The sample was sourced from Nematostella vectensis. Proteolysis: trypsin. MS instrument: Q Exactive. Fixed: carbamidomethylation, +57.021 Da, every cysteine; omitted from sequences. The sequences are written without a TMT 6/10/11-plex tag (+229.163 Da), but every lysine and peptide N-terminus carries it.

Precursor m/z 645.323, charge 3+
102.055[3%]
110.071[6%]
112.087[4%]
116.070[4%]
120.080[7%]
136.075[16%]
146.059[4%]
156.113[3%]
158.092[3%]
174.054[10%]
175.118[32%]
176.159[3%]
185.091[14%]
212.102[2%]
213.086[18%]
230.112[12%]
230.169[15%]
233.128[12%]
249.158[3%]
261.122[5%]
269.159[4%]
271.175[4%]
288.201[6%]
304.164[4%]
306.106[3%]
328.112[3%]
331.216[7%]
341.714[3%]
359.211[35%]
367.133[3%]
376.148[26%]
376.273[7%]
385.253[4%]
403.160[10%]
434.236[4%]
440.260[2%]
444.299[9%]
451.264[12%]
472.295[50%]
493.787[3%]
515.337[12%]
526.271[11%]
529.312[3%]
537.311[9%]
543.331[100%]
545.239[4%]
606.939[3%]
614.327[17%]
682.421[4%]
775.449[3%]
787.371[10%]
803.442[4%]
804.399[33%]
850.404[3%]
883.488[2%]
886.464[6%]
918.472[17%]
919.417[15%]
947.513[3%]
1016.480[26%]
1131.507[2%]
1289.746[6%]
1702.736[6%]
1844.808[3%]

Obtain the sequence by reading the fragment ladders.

A precursor at m/z 645.323 with charge 3+ means a neutral mass of 1932.947 Da.

With water plus a proton (19.018) as the starting point, the y ladder from the C-terminus reads:
y1 175.118: +156.100 = R
y2 288.201: +113.083 = L/I
y3 451.264: +163.063 = Y
y4 614.327: +163.063 = Y
y5 804.399: +190.072 = W(+3.99)
y7 1016.480: +212.081 = a gap, perhaps D + P
y8 1131.507: +115.027 = D
From the last y ion to the whole peptide (MH+): 802.45 = residues left unassigned

The b ladder begins at 1.007 (a proton) and is read from the N-terminus:
b1 359.211: +358.204 = E with the terminal +229.16
b2 472.295: +113.084 = L/I
b3 543.331: +71.036 = A
b5 803.442: +260.111 = a gap, perhaps L/I + M(+15.99), or P + Y
b6 918.472: +115.030 = D

Combined: ELA[gap 260.111]D[gap 212.081]W[Trp->Kynurenin]YYLR. These steps give only the mass of each gap. L stands for leucine or isoleucine, which have the same mass.

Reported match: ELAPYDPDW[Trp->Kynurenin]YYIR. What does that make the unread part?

Gap 260.111 -> PY (260.116)
Gap 212.081 -> PD (212.080)
Total: 1932.946 Da calculated, 1932.947 Da from the precursor.

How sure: fairly confident
Annotation:
102.055  imm. E
112.087  imm. R-NH3
136.075  imm. Y
158.092  y1-NH3
175.118  y1
185.091  DP-CO internal
213.086  DP internal
230.169  whole tag
233.128  PY-CO internal
261.122  PY internal
271.175  y2-NH3
288.201  y2
306.106  DW[Trp->Kynurenin] internal
328.112  DPD internal
331.216  a1
359.211  b1
376.148  PYD internal
403.160  PDW[Trp->Kynurenin] internal
434.236  y3-NH3
444.299  a2
451.264  y3
472.295  b2
515.337  a3
543.331  b3
614.327  y4
775.449  a5
787.371  y5-NH3
803.442  b5
804.399  y5
918.472  b6
1016.480  y7
1131.507  y8